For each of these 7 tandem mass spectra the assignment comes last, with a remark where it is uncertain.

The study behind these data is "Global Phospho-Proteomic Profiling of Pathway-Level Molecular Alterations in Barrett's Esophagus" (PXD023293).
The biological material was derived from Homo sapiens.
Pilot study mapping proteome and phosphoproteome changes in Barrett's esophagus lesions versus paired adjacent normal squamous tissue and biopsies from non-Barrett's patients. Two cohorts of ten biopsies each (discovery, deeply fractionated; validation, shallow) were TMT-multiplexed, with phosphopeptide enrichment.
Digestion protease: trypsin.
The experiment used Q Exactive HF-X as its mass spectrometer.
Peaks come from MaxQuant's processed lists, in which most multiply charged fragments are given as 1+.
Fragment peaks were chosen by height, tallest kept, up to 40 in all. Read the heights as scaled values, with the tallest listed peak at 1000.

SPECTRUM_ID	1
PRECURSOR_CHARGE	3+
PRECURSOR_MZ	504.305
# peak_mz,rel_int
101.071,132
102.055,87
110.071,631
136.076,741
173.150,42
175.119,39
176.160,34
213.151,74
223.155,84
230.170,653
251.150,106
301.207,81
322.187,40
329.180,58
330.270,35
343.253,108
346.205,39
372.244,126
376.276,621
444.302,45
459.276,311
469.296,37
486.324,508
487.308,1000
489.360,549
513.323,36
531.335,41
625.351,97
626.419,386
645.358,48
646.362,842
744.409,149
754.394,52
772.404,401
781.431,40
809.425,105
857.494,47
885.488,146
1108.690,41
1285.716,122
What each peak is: 230.170: tag ion | 110.071: Imm-H | 376.276: y1 | 489.360: y2 | 772.404: b6 | 626.419: y3 | 459.276: b3 | 744.409: a6 | 885.488: b7 | 372.244: b2 | 625.351: b5-18 | 102.055: Imm-E | 301.207: b1 | 754.394: b6-18 | 857.494: a7
Rank 1: [TMT6plex]-AASPSELHLK[TMT6plex] [almost certain]
Monoisotopic mass: 1509.8921 Da; Source protein: RNA 3'-terminal phosphate cyclase (RTCA, O00442); Taxon: Homo sapiens; Order not shown by the fragments: P4-E6

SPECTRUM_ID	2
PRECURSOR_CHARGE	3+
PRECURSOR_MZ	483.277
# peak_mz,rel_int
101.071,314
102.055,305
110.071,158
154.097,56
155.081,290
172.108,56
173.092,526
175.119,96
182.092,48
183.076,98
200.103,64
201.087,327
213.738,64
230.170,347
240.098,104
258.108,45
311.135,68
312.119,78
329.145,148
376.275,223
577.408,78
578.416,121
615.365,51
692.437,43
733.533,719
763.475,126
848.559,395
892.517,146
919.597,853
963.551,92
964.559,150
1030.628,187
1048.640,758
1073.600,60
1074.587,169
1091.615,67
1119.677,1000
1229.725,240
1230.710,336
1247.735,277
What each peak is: 1119.677: y6 | 919.597: y4 | 1048.640: y5 | 733.533: y2 | 173.092: a2 | 848.559: y3 | 230.170: tag ion | 1230.710: y7-17 | 201.087: b2 | 101.071: Imm-Q | 102.055: Imm-E | 1247.735: y7 | 1229.725: y7-18 | 376.275: y1 | 1030.628: y5-18 | 329.145: b3 | 240.098: int. EQ-18 | 183.076: b2-18 | 312.119: b3-17 | 311.135: b3-18 | 200.103: int. QA | 172.108: int. QA-28 | 615.365: y7-18(2+) | 258.108: int. EQ
Rank 1: AEQAEADK[TMT6plex]K[TMT6plex] [almost certain]
Monoisotopic mass: 1446.8084 Da; Order not shown by the fragments: A1-E2

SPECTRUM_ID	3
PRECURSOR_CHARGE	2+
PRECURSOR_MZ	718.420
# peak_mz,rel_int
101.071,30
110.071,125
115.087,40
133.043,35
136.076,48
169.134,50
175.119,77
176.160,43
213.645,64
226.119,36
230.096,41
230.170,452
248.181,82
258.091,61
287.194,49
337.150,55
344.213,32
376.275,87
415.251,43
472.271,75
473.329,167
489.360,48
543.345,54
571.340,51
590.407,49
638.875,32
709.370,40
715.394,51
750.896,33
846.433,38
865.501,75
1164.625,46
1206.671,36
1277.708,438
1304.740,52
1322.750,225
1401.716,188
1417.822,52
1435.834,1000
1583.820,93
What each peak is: 1435.834: p | 230.170: tag ion | 472.271: b4 | 865.501: y6 | 543.345: a5 | 1304.740: b10 | 715.394: b7 | 571.340: b5 | 590.407: y3 | 287.194: b1 | 489.360: y2 | 415.251: b3 | 846.433: b8 | 344.213: b2
Rank 1: [TMT6plex]-GGAGVGSMTK[TMT6plex]I [highly likely]
Monoisotopic mass: 1434.8270 Da; Source protein: Small ribosomal subunit protein eS19 (RPS19, P39019); Taxon: Homo sapiens; Order not shown by the fragments: G6-S7

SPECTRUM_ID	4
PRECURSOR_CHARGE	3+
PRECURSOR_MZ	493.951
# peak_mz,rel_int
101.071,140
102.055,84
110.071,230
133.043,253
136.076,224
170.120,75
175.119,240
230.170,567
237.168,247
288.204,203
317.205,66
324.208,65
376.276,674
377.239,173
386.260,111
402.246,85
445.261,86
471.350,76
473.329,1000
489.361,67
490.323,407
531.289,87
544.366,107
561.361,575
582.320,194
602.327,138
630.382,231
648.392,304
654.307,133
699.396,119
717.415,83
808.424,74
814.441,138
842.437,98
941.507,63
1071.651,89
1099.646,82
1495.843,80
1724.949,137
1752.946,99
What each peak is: 473.329: y2 | 376.276: y1 | 561.361: b3 | 230.170: tag ion | 490.323: b2 | 648.392: b4 | 133.043: Imm-C(cam) | 237.168: y2(2+) | 630.382: b4-18 | 377.239: b1 | 101.071: Imm-Q | 544.366: y3 | 808.424: b5
Rank 1: [TMT6plex]-FLASC[Carbamidomethyl]QAPK[TMT6plex] [almost certain]
Monoisotopic mass: 1478.8321 Da; Source protein: Mucin-6 (MUC6, Q6W4X9); Taxon: Homo sapiens; Order not shown by the fragments: none

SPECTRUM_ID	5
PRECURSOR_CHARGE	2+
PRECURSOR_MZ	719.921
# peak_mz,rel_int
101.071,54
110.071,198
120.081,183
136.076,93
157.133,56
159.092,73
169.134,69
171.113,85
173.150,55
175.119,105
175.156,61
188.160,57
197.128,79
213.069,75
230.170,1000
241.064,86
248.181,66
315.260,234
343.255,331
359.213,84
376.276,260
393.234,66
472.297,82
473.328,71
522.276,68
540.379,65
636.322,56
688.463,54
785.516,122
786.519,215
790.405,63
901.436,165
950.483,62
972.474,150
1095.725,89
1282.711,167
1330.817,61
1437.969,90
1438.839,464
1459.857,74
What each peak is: 230.170: tag ion | 1438.839: p | 376.276: y1 | 136.076: Imm-Y | 159.092: Imm-W | 522.276: b2 | 393.234: b1 | 950.483: b5
Rank 1: [TMT6plex]-YEWLELK[TMT6plex] [about even]

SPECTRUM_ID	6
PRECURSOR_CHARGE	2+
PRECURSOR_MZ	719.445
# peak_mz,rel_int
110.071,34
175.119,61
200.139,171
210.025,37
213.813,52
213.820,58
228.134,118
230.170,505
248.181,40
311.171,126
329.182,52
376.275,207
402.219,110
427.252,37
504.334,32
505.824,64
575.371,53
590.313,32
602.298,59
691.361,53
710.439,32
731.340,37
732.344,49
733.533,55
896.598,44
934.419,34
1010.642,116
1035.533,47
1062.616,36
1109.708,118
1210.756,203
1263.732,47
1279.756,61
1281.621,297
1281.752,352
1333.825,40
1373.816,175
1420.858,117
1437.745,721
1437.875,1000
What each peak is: 1437.875: p | 230.170: tag ion | 376.275: y1 | 1210.756: y6 | 200.139: a2 | 311.171: b3-18 | 228.134: b2 | 1109.708: y5 | 1010.642: y4 | 505.824: y4(2+) | 733.533: y2 | 329.182: b3 | 896.598: y3 | 1062.616: b7 | 710.439: p-18(2+)
Rank 1: NLTVNYK[TMT6plex]K[TMT6plex] [almost certain]
Monoisotopic mass: 1436.8757 Da; Source protein: Sulfide:quinone oxidoreductase, mitochondrial (SQOR, Q9Y6N5); Taxon: Homo sapiens; Order not shown by the fragments: N1-L2

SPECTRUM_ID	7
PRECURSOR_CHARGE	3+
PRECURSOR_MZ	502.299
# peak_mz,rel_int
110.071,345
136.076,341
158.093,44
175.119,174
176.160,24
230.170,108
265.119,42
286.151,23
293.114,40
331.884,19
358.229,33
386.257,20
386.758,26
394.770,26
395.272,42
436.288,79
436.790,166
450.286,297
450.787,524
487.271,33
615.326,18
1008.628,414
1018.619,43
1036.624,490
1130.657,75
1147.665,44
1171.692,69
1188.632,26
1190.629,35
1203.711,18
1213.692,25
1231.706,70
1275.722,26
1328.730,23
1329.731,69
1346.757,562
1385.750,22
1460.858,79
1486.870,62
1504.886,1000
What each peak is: 1504.886: p | 175.119: y1 | 230.170: tag ion | 1130.657: b6 | 1231.706: b7 | 158.093: y1-17 | 1147.665: y8 | 1018.619: y7 | 358.229: b1 | 487.271: b2 | 1213.692: b7-18 | 615.326: b3 | 1203.711: a7
Rank 1: [TMT6plex]-QEQGTK[TMT6plex]TVR [highly likely]
Monoisotopic mass: 1503.8775 Da; Order not shown by the fragments: G4-K6